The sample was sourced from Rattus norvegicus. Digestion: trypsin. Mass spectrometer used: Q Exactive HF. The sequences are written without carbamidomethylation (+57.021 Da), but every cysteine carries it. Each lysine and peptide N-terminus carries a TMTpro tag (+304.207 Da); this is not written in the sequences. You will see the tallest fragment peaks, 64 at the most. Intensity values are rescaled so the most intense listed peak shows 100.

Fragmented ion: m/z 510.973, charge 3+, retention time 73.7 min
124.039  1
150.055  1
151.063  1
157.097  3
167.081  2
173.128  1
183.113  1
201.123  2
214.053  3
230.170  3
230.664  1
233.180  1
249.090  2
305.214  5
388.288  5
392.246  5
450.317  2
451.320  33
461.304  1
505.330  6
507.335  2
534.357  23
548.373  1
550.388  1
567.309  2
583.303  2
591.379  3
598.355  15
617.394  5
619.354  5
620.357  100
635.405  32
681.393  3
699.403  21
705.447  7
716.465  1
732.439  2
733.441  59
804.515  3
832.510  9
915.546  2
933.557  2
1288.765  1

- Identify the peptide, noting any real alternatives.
  SLDLVTM[Oxidation]K
Confidence: confident

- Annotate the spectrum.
  620.357 is b3, 733.441 is b4, 451.320 is y1, 635.405 is y3-CH4SO, 534.357 is y2-CH4SO, 699.403 is y3, 598.355 is y2, 832.510 is b5, 705.447 is a4, 505.330 is b2, 392.246 is b1, 305.214 is tag ion, 804.515 is a5, 681.393 is y3-H2O, 933.557 is b6, 249.090 is TM[Oxidation] internal, 201.123 is VT internal, 915.546 is b6-H2O, 173.128 is VT-CO internal, 183.113 is VT-H2O internal

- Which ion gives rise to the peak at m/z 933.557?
  m/z 933.557 is labelled b6, which refers to the first 6 residues (SLDLVT), charge 1+.